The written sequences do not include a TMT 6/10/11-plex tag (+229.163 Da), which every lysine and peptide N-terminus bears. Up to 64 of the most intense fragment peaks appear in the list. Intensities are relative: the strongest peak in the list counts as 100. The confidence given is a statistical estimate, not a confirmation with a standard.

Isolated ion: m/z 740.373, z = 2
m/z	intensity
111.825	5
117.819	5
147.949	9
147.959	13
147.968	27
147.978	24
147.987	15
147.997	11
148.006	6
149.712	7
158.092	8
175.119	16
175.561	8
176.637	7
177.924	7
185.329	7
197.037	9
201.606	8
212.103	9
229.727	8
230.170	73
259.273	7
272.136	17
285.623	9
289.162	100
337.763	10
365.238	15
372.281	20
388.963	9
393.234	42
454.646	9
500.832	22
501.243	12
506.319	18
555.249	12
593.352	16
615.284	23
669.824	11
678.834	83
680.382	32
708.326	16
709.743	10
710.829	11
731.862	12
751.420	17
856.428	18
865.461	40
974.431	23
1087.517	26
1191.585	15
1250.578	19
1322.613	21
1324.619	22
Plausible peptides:
#1 YLSSANPNDNR - 99%
Calculated monoisotopic mass: 1478.7317 Da | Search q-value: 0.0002 | Protein: Rho-associated protein kinase (ROCK1, A0A8C0RLW4)
Peak labels:
289.162  y2
230.170  tag ion
393.234  b1
865.461  b6
680.382  b4
1087.517  y10
615.284  y5
974.431  y9
506.319  b2
751.420  b5
272.136  y2-NH3
175.119  y1
593.352  b3
1191.585  b9
365.238  a1
731.862  p-NH3^2
212.103  int(NP)
158.092  y1-NH3

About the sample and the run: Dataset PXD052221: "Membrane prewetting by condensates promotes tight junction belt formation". Sample from Canis lupus familiaris. Recorded for this sample: strain: MDCK-II. Enzyme used for proteolysis: trypsin. Instrument | Orbitrap Fusion Lumos.